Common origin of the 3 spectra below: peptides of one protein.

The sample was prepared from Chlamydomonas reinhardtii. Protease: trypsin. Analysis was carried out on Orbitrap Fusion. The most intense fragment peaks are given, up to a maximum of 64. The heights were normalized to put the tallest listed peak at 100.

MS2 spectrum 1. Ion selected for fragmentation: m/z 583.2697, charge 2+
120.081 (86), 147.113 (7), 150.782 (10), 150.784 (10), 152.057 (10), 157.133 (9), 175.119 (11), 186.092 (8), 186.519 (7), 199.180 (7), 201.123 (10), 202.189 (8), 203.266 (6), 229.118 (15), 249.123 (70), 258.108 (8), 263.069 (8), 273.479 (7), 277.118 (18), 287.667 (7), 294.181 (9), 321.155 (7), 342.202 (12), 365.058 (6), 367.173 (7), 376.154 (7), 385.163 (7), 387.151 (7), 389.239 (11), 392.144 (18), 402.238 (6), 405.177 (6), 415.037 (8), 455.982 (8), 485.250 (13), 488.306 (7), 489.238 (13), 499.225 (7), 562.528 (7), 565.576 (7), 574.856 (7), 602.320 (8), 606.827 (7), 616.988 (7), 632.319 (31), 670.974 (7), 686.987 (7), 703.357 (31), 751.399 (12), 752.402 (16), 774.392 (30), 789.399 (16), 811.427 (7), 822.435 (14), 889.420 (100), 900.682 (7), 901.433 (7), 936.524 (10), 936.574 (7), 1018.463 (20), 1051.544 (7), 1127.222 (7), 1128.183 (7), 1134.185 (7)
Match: FEDAAFFYR
Assignment confidence: 99%
Next best: none in contention
Peak identities: [(120.081, "immonium F"), (175.119, "y1"), (249.123, "a2"), (258.108, "int. DAA"), (277.118, "b2"), (321.155, "y2-NH3"), (387.151, "int. EDAA"), (392.144, "b3"), (405.177, "int. DAAF"), (485.250, "y3"), (632.319, "y4"), (703.357, "y5"), (774.392, "y6"), (889.420, "y7"), (1018.463, "y8")]

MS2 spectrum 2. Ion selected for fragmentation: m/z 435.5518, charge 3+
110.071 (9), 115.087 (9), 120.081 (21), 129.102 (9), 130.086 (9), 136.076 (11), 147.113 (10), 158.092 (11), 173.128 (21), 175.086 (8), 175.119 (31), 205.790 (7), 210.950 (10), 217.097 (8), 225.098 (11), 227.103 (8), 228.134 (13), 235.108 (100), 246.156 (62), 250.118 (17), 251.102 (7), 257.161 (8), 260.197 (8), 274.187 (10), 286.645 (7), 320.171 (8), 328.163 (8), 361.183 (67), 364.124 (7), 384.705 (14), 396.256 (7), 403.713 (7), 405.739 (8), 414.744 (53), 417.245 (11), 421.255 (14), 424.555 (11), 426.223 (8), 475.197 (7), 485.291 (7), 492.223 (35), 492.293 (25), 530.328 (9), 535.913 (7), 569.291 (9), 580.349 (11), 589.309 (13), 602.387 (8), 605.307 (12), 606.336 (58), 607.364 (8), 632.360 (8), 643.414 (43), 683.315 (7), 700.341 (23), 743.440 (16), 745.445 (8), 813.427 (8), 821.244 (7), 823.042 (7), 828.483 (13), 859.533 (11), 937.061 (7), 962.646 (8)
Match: LSHTFNLMDAR
Assignment confidence: 99%
Next best: none in contention
Peak identities: [(110.071, "immonium H"), (120.081, "immonium F"), (158.092, "y1-NH3"), (173.128, "a2"), (175.119, "y1"), (246.156, "y2"), (320.171, "b3-H2O"), (361.183, "y3"), (475.197, "y4-NH3"), (492.223, "y4"), (605.307, "y5"), (683.315, "b6-NH3"), (700.341, "b6"), (813.427, "b7")]

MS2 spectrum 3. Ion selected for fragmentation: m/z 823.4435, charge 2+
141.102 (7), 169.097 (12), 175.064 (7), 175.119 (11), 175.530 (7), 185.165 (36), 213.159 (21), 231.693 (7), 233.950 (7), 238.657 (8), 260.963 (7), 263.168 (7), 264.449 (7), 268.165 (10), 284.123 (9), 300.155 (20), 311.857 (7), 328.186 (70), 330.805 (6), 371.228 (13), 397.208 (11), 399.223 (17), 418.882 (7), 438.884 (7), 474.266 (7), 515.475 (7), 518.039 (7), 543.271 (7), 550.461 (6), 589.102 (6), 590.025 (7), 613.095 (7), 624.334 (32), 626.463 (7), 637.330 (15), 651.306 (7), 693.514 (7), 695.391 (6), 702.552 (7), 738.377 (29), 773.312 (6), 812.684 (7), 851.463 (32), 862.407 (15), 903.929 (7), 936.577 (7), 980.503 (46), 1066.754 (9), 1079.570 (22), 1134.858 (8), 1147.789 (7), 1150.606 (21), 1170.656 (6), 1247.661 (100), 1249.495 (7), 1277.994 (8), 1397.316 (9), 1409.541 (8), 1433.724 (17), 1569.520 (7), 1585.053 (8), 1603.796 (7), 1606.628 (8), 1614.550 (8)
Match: VLDAPAVEITYGLER
Assignment confidence: 99%
Next best: none in contention
Peak identities: [(141.102, "int. AP-CO"), (169.097, "int. AP"), (175.119, "y1"), (185.165, "a2"), (213.159, "b2"), (268.165, "int. PAV"), (284.123, "int. DAP"), (300.155, "int. LDA"), (328.186, "b3"), (371.228, "a4"), (397.208, "int. LDAP"), (399.223, "b4"), (474.266, "y4"), (624.334, "y11^2"), (637.330, "y5"), (738.377, "y6"), (851.463, "y7"), (980.503, "y8"), (1079.570, "y9"), (1150.606, "y10"), (1247.661, "y11"), (1433.724, "y13")]

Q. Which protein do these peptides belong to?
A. glycine--tRNA ligase (CHLRE_10g433000v5, A0A2K3D9Z9).

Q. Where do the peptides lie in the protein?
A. VLDAPAVEITYGLER (242-256), LSHTFNLMDAR (333-343), FEDAAFFYR (733-741).

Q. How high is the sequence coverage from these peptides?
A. 3% of the protein: 35 of 1109 residues.